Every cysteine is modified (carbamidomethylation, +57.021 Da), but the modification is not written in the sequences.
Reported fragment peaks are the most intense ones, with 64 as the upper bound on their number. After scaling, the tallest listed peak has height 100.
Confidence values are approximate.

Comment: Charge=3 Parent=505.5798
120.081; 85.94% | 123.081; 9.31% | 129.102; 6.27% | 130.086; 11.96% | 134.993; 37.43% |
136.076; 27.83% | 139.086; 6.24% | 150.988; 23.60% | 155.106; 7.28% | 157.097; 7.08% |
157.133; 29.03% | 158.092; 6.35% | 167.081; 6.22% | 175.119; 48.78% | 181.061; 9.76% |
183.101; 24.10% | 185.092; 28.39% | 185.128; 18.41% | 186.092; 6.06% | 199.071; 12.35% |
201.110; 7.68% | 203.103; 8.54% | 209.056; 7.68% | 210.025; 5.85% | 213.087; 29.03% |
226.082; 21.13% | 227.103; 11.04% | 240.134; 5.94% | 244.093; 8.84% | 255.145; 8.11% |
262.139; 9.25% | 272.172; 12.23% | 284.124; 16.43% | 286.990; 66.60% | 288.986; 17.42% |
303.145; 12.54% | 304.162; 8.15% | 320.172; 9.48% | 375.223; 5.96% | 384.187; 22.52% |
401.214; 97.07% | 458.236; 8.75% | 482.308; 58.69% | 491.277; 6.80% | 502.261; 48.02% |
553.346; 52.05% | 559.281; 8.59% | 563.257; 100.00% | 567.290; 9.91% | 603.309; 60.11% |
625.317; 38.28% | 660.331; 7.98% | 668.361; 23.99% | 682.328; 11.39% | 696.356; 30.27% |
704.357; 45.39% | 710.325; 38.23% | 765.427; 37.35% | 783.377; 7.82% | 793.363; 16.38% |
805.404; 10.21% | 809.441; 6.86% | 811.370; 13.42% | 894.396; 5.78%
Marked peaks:
563.257: b4
401.214: y3
120.081: F immonium
603.309: y5
175.119: y1
502.261: y4
704.357: y6
710.325: b5
185.092: internal TT-H2O
136.076: Y immonium
384.187: y3-NH3
793.363: b6-H2O
811.370: b6
303.145: b2-NH3
682.328: a5
227.103: internal PE
805.404: y7
320.172: b2
244.093: internal QD
203.103: internal TT
304.162: y2
783.377: a6
201.110: y3++
158.092: y1-NH3
Best candidate: YRQDFTTTTPER
Reliability: very high
Calculated mass: 1513.7161 Da
Matched intensity: 51%
Bonds covered: 9 of 11
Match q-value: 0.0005
Neutral mass: 1513.718 Da

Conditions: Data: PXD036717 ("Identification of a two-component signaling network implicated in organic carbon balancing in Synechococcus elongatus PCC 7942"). Sample: Synechococcus elongatus PCC 7942 = FACHB-805. Sample details: strain: PCC 7942; material: cells; genotype: sucrose export strain (CscB-SPS); extract: streptavidin-enriched biotinylated proteins; comparison: NblS-APEX2 bait versus parent strain without fusion. Digested with trypsin. Analysis was carried out on Q Exactive. Processing: isotope clusters collapsed and converted to charge 1; other peaks left as measured.